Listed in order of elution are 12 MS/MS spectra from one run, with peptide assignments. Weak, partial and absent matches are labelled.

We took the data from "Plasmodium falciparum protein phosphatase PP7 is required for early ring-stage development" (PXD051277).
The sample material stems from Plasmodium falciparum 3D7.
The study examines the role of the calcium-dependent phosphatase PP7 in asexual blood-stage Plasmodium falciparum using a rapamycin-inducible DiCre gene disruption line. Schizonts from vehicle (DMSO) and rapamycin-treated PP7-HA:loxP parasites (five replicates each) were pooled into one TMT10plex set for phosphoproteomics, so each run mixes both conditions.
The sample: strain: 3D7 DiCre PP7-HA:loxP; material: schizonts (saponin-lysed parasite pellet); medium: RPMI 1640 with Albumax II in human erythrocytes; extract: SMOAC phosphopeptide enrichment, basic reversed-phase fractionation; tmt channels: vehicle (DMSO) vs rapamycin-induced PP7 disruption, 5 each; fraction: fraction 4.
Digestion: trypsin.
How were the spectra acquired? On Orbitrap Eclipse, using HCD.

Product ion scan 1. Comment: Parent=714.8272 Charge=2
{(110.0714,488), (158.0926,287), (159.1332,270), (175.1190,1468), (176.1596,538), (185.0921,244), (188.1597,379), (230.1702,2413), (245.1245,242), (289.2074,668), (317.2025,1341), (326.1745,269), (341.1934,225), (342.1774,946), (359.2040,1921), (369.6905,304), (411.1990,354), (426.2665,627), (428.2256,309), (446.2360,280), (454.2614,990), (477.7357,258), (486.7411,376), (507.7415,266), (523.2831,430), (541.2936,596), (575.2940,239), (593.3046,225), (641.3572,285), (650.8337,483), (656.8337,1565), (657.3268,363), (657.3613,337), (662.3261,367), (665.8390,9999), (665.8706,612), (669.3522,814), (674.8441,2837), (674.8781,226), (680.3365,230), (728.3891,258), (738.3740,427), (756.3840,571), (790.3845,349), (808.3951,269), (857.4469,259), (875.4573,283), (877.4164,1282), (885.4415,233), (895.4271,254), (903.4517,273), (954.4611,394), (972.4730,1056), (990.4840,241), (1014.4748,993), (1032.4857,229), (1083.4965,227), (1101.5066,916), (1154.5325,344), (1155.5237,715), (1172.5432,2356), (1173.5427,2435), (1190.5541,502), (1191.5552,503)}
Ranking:
* (tmt)-SHSQSFS(ph)PSR (confidence 0.85)
* (tmt)-SHSQS(ph)FSPSR (confidence 0.10)
Same sequence; the site is what is uncertain.
Formula: C54[13C]4H91N17[15N]O22P | Mass error: +0.1 ppm | Intensity explained: 63% | Bond coverage: 8 of 9 | Source protein: Nuclear polyadenylated RNA-binding protein NAB2, putative (PF3D7_0623100, C6KT67) | Protein positions: 218-227
Explained peaks (first sequence): y1 = 175.12; y3 = 359.20; b1 = 317.20; b2 = 454.26; b3 = 541.29; b4 = 669.35; b5 = 756.38; b6 = 903.45; y1-NH3 = 158.09; y2-NH3 = 245.12; y3-H2O = 341.19; y3-NH3 = 342.18; y4-H3PO4 = 428.23; y5-H3PO4 = 575.29; y6-H3PO4 = 662.33; y7-H3PO4 = 790.38; y8-H3PO4 = 877.42; y9-H3PO4 = 1014.47; y9-H3PO4²⁺ = 507.74; b3-H2O = 523.28; b5-H2O = 738.37; b5-H2O²⁺ = 369.69; b6-H2O = 885.44; b7-H3PO4 = 972.47; b7-H3PO4²⁺ = 486.74; a1 = 289.21; a2 = 426.27; a4 = 641.36; a5 = 728.39; a6 = 875.46; prec-H3PO4²⁺ = 665.84; internal PS = 185.09; immonium H = 110.07; whole tag = 230.17

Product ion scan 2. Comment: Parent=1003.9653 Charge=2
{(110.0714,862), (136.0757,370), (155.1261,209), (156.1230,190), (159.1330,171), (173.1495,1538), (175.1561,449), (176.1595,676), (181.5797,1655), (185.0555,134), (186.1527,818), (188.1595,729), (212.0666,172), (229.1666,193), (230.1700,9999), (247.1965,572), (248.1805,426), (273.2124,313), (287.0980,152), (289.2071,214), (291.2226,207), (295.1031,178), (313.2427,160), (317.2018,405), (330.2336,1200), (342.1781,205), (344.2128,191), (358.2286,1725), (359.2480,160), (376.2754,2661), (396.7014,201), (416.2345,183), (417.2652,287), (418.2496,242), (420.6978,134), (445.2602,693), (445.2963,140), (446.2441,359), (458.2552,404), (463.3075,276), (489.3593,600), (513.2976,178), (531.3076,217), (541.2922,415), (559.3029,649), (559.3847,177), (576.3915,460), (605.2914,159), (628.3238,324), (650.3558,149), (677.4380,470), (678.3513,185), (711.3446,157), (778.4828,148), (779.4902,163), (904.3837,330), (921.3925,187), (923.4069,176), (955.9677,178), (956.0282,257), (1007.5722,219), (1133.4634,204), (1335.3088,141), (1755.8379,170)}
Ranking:
* (tmt)-QSNS(ph)C(cam)DNNTTSLK(tmt) (confidence 0.55)
* (tmt)-QSNSC(cam)DNNT(ph)TSLK(tmt) (confidence 0.40)
Same sequence; the site is what is uncertain.
Source protein: Aurora kinase (PF3D7_0309200, O77328) | Protein positions: 1271-1283
Explained peaks (first sequence): y1 = 376.28; y2 = 489.36; y3 = 576.39; y4 = 677.44; y5 = 778.48; b1 = 358.23; b2 = 445.26; b3 = 559.30; y1-NH3 = 359.25; b3-H2O = 541.29; b4-H3PO4 = 628.32; a1 = 330.23; a2 = 417.27; a3 = 531.31; whole tag = 230.17

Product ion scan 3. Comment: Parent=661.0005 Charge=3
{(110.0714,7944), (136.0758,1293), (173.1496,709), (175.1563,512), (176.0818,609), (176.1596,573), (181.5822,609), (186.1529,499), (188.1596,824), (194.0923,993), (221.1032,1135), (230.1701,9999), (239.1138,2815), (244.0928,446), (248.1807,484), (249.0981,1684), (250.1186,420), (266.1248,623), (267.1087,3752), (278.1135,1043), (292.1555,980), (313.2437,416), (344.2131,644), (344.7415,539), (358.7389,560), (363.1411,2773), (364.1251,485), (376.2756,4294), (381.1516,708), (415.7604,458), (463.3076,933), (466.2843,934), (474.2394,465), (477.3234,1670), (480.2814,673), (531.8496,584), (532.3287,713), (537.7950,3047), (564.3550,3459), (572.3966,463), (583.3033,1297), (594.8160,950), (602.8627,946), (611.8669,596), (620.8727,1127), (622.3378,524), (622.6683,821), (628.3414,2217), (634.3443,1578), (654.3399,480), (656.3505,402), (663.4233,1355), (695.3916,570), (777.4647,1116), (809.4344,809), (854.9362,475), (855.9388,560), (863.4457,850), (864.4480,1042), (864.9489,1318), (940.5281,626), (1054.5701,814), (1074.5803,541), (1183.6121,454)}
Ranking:
* (tmt)-K(tmt)ENEDNYS(ph)SK(tmt) (confidence 0.90)
* (tmt)-K(tmt)ENEDNYSS(ph)K(tmt) (confidence 0.10)
Same sequence; the site is what is uncertain.
Formula: C73[13C]12H137N17[15N]3O31P | Mass error: -0.7 ppm | Intensity explained: 33% | Bond coverage: 7 of 9 | Source protein: histone deacetylase (PF3D7_1008000, Q8IJW3) | Protein positions: 2231-2240
Explained peaks (first sequence): y1 = 376.28; y2 = 463.31; b2²⁺ = 358.74; b3²⁺ = 415.76; b4²⁺ = 480.28; b5 = 1074.58; b5²⁺ = 537.80; b6²⁺ = 594.82; y3-H3PO4 = 532.33; y4-H3PO4 = 695.39; y5-H3PO4 = 809.43; prec-H3PO4³⁺ = 628.34; immonium Y = 136.08; whole tag = 230.17

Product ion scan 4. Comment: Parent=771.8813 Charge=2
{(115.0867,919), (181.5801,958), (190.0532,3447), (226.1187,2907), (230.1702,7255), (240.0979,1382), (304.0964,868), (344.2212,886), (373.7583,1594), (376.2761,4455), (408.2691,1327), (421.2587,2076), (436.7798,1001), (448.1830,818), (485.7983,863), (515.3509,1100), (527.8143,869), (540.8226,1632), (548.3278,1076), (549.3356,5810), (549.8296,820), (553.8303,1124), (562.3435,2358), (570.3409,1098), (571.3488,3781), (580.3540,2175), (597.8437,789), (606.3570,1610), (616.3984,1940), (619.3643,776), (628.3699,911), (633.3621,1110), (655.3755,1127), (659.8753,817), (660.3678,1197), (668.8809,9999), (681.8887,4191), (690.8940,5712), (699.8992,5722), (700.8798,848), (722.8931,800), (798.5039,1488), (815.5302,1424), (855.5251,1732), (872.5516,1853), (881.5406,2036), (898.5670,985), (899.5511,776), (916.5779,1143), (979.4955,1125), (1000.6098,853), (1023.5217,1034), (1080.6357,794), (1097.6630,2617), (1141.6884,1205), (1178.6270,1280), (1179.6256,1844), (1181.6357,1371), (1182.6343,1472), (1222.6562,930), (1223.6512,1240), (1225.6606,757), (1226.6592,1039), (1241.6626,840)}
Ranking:
* (ac)-M(ox)NPQTS(ph)LTRK(tmt) (confidence 0.95)
Formula: C58[13C]4H109N17[15N]O23PS | Mass error: +0.3 ppm | Intensity explained: 28% | Bond coverage: 3 of 9 | Source protein: Ubiquitin-conjugating enzyme E2, putative (PF3D7_1033900, Q8IJ70) | Protein positions: 1-10
Explained peaks: y1 = 376.28; b1 = 190.05; b2 = 304.10; y2-NH3 = 515.35; y3-NH3 = 616.40; y5-H3PO4 = 815.53; y5-H3PO4²⁺ = 408.27; y6-H3PO4 = 916.58; y8-H3PO4 = 1141.69; y8-NH3 = 1222.66; y8-H3PO4²⁺ = 571.35; y9-H3PO4²⁺ = 628.37; b2-CH4SO = 240.10; prec-H3PO4²⁺ = 722.89; whole tag = 230.17; y8-NH3+i = 1223.65

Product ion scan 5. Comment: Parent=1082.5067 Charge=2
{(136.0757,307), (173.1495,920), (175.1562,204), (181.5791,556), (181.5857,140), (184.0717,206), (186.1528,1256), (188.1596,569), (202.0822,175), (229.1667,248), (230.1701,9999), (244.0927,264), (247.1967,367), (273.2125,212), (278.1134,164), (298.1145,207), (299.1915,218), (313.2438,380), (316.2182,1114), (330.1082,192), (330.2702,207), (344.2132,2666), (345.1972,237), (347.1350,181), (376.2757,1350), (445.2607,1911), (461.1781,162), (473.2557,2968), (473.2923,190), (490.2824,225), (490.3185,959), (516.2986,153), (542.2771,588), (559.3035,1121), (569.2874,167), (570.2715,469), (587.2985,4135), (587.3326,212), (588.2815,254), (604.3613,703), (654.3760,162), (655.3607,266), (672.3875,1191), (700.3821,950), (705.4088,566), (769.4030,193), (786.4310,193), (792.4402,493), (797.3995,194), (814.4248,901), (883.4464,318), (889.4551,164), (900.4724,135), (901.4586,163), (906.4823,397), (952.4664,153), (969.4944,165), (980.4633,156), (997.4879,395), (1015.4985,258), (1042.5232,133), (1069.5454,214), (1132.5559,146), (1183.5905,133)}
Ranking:
* (tmt)-NENINSNY(ph)NSTNNK(tmt) (confidence 0.55)
* (tmt)-NENINS(ph)NYNSTNNK(tmt) (confidence 0.45)
Same sequence; the site is what is uncertain.
Source protein: Copper-transporting ATPase (PF3D7_0904900, Q8I3A0) | Protein positions: 255-268
Explained peaks (first sequence): y1 = 376.28; y2 = 490.32; y3 = 604.36; y4 = 705.41; y5 = 792.44; y6 = 906.48; b1 = 344.21; b2 = 473.26; b3 = 587.30; b4 = 700.38; b5 = 814.42; b6 = 901.46; b7 = 1015.50; y2-NH3 = 473.29; y3-NH3 = 587.33; y6-NH3 = 889.46; b3-H2O = 569.29; b3-NH3 = 570.27; b5-NH3 = 797.40; b6-H2O = 883.45; b7-H2O = 997.49; a1 = 316.22; a2 = 445.26; a3 = 559.30; a4 = 672.39; a5 = 786.43; internal NS-H2O = 184.07; internal NS = 202.08; internal EN = 244.09; immonium Y = 136.08; whole tag = 230.17

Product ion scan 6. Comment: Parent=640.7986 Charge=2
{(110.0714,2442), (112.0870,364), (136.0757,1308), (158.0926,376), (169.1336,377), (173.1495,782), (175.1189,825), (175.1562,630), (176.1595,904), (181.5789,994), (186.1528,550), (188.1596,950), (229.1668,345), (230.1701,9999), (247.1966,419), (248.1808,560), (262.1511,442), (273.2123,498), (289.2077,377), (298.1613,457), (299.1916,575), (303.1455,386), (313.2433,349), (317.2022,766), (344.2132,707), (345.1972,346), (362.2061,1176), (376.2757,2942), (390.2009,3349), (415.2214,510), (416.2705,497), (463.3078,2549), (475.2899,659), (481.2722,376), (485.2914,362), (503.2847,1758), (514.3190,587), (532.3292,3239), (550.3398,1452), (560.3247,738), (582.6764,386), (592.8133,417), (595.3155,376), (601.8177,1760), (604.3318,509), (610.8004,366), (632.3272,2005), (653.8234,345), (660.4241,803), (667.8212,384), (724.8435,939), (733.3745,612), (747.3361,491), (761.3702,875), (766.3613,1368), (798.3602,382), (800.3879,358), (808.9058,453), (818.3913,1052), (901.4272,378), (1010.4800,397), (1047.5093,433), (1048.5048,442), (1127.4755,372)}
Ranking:
* (tmt)-SVSY(ph)IC(cam)SR (confidence 0.65)
* (tmt)-SVS(ph)YIC(cam)SR (confidence 0.25)
Same sequence; the site is what is uncertain.
Source protein: Glycogen synthase kinase 3 (PF3D7_0312400, O77344) | Protein positions: 226-233
Explained peaks (first sequence): y1 = 175.12; y2 = 262.15; b1 = 317.20; b2 = 416.27; y1-NH3 = 158.09; b3-H2O = 485.29; a1 = 289.21; immonium R-NH3 = 112.09; immonium Y = 136.08; whole tag = 230.17

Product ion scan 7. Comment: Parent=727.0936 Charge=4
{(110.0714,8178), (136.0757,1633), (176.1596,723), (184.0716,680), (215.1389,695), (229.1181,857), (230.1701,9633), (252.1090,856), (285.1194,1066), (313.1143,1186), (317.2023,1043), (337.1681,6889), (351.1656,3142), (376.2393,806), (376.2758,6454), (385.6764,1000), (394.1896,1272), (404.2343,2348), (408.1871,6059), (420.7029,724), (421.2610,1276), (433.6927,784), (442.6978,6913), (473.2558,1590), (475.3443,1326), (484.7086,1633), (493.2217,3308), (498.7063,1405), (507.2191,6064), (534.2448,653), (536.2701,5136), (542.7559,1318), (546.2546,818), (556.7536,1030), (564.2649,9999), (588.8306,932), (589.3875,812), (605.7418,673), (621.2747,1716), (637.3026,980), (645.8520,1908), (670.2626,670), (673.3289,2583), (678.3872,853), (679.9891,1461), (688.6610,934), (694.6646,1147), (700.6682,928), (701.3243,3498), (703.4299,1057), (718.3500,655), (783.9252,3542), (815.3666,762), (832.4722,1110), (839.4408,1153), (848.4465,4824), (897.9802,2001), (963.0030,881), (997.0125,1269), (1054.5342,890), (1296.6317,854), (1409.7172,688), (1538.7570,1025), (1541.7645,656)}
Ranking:
* (tmt)-SSC(cam)HNS(ph)EVEIYNSTRENNVK(tmt) (confidence 0.99)
Formula: C111[13C]8H192N33[15N]2O45PS | Mass error: -0.9 ppm | Intensity explained: 73% | Bond coverage: 15 of 19 | Source protein: Uncharacterized protein (PF3D7_1211200, Q8I5T8) | Protein positions: 985-1004
Explained peaks: y1 = 376.28; y2 = 475.34; y3 = 589.39; y4 = 703.43; y5 = 832.47; y8²⁺ = 588.83; y9²⁺ = 645.85; y11²⁺ = 783.93; y12²⁺ = 848.45; y13²⁺ = 897.98; b1 = 317.20; b2 = 404.23; b3 = 564.26; b4 = 701.32; b4²⁺ = 351.17; b5 = 815.37; b5²⁺ = 408.19; b8²⁺ = 605.74; b9²⁺ = 670.26; y12-H2O²⁺ = 839.44; y15-H3PO4²⁺ = 997.01; b3-H2O = 546.25; b6-H3PO4²⁺ = 442.70; b7-H3PO4²⁺ = 507.22; b8-H3PO4²⁺ = 556.75; b9-H3PO4²⁺ = 621.27; a2 = 376.24; a3 = 536.27; a4 = 673.33; internal EV = 229.12; internal HN = 252.11; immonium H = 110.07; immonium Y = 136.08; whole tag = 230.17

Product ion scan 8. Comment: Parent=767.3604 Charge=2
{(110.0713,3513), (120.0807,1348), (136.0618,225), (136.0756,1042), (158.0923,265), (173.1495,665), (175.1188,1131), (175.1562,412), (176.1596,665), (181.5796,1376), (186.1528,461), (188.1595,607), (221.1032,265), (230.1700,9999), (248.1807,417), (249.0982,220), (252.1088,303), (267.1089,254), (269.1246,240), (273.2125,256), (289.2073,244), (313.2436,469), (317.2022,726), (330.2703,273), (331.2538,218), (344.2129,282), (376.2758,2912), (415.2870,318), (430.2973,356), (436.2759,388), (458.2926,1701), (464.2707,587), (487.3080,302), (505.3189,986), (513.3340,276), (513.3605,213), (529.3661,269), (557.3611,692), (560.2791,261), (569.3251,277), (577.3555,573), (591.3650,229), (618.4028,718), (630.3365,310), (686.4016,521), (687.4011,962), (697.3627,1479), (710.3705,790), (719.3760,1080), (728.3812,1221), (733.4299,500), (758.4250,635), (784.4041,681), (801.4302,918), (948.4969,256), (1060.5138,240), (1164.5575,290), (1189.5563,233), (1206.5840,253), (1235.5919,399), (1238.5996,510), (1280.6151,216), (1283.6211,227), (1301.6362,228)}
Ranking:
* (tmt)-SFLTS(ph)ENAAER (confidence 0.50)
* (tmt)-SFLT(ph)SENAAER (confidence 0.40)
Same sequence; the site is what is uncertain.
Source protein: Protein transport protein SEC7, putative (PF3D7_1442900, Q8IL42) | Protein positions: 969-979
Explained peaks (first sequence): y1 = 175.12; y5 = 560.28; b1 = 317.20; b2 = 464.27; b3 = 577.36; y1-NH3 = 158.09; a1 = 289.21; a2 = 436.28; immonium F = 120.08; whole tag = 230.17

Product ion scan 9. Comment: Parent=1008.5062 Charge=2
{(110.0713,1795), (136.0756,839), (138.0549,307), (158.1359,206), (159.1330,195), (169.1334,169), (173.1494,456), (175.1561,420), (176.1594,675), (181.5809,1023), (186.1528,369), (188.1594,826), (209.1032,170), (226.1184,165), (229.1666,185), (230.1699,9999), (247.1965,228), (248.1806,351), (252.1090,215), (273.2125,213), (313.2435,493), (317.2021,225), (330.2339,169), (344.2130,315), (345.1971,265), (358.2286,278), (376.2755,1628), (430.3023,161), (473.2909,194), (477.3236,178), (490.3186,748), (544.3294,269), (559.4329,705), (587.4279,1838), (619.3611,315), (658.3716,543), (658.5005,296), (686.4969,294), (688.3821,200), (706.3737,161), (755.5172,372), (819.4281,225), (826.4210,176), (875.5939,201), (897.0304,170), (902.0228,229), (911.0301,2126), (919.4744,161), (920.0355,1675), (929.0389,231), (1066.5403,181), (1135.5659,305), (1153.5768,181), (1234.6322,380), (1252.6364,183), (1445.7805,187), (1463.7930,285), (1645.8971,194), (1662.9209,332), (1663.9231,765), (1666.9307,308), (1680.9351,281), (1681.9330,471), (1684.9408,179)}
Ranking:
* (tmt)-K(tmt)VS(ph)FTES(ph)ENK(tmt) (confidence 0.60)
* (tmt)-K(tmt)VSFT(ph)ES(ph)ENK(tmt) (confidence 0.20)
* (tmt)-K(tmt)VS(ph)FT(ph)ESENK(tmt) (confidence 0.15)
Same sequence; the site is what is uncertain.
Source protein: Zinc finger protein, putative (PF3D7_1440400, Q8IL66) | Protein positions: 965-974
Explained peaks (first sequence): y1 = 376.28; y2 = 490.32; y3 = 619.36; b1 = 587.43; b2 = 686.50; y2-NH3 = 473.29; y4-H3PO4 = 688.38; b3-H3PO4 = 755.52; a1 = 559.43; a2 = 658.50; whole tag = 230.17

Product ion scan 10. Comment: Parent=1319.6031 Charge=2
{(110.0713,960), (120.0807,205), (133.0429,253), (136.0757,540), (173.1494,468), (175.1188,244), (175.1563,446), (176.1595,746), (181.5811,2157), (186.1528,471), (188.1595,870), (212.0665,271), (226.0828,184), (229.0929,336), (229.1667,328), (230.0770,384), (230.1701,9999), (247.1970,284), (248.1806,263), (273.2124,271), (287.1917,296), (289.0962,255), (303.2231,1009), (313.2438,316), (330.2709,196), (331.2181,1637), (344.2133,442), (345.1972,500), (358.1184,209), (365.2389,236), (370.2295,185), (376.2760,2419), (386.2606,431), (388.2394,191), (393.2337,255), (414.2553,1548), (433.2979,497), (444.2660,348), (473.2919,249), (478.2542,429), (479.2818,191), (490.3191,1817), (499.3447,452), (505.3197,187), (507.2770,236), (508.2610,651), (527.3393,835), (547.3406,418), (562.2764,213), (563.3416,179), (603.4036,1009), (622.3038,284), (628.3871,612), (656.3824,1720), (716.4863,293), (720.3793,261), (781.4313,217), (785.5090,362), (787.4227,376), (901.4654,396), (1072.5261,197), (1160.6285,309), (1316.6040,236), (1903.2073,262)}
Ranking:
* (tmt)-TM(ox)LEMNGNEDSC(cam)QS(ph)IINK(tmt) (confidence 0.80)
* (tmt)-TM(ox)LEMNGNEDS(ph)C(cam)QSIINK(tmt) (confidence 0.20)
Same sequence; the site is what is uncertain.
Source protein: At4g15545-like C-terminal domain-containing protein (PF3D7_0914400, Q8I308) | Protein positions: 138-155
Explained peaks (first sequence): y1 = 376.28; y2 = 490.32; y3 = 603.40; y4 = 716.49; b1 = 331.22; b2 = 478.25; b4 = 720.38; y2-NH3 = 473.29; y5-H3PO4 = 785.51; y8-H3PO4 = 1160.63; b2-CH4SO = 414.26; b3-CH4SO = 527.34; b4-CH4SO = 656.38; b5-CH4SO = 787.42; b6-CH4SO = 901.47; b8-CH4SO = 1072.53; b10-CH4SO = 1316.60; a1 = 303.22; a3 = 563.34; immonium C(cam) = 133.04; whole tag = 230.17

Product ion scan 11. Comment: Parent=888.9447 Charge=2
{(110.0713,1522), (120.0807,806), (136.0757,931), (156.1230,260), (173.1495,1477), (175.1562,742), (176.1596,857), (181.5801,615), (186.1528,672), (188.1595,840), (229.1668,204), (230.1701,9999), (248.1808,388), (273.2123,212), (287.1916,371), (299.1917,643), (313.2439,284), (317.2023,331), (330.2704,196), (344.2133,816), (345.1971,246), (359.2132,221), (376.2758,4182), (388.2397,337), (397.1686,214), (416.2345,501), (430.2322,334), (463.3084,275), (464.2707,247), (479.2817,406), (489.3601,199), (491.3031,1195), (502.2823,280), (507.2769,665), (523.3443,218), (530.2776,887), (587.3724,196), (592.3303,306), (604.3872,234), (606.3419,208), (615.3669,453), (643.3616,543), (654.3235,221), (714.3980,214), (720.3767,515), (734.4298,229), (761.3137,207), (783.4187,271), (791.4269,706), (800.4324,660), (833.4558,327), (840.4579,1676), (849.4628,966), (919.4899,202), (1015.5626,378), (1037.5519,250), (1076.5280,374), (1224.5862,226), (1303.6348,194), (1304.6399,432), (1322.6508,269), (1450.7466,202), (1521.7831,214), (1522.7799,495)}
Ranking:
* (tmt)-GENLAS(ph)YEIDK(tmt) (confidence 0.98)
Formula: C69[13C]8H124N15[15N]2O28P | Mass error: +0.0 ppm | Intensity explained: 47% | Bond coverage: 8 of 10 | Source protein: Lipase maturation factor 2 (PF3D7_0824700, A0A5K1K8P4) | Protein positions: 10-20
Explained peaks: y1 = 376.28; y2 = 491.30; y3 = 604.39; b1 = 287.19; b2 = 416.23; b3 = 530.28; b4 = 643.36; b5 = 714.40; b6-H3PO4 = 783.42; b10-H3PO4 = 1303.63; a2 = 388.24; a3 = 502.28; a4 = 615.37; immonium Y = 136.08; whole tag = 230.17

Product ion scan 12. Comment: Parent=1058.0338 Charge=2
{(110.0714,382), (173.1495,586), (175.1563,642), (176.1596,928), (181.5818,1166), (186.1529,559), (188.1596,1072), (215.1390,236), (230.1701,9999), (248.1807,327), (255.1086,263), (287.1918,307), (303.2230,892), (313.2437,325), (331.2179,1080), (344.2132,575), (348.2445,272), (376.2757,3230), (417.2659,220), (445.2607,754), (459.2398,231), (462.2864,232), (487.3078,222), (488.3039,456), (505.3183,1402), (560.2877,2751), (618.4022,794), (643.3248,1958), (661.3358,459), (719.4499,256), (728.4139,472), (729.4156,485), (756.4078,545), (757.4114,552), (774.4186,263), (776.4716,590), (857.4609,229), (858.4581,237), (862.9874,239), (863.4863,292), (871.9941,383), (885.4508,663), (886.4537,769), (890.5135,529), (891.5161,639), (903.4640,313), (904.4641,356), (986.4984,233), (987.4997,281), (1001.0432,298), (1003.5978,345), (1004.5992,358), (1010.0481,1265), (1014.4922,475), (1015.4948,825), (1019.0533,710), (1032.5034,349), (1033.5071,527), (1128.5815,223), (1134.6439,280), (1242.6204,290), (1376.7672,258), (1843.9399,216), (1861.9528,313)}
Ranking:
* (tmt)-TNDT(ph)LEEINGTLEK(tmt) (confidence 0.99)
Formula: C81[13C]8H150N19[15N]2O35P | Mass error: -0.9 ppm | Intensity explained: 57% | Bond coverage: 10 of 13 | Source protein: Uncharacterized protein (PF3D7_1026600, Q8IJD6) | Protein positions: 1353-1366
Explained peaks: y1 = 376.28; y2 = 505.32; y3 = 618.40; y4 = 719.45; y5 = 776.47; y6 = 890.51; y7 = 1003.60; b1 = 331.22; b2 = 445.26; b3 = 560.29; y2-H2O = 487.31; b4-H3PO4 = 643.32; b5-H3PO4 = 756.41; b6-H3PO4 = 885.45; b7-H3PO4 = 1014.49; a1 = 303.22; a2 = 417.27; whole tag = 230.17; y7+i = 1004.60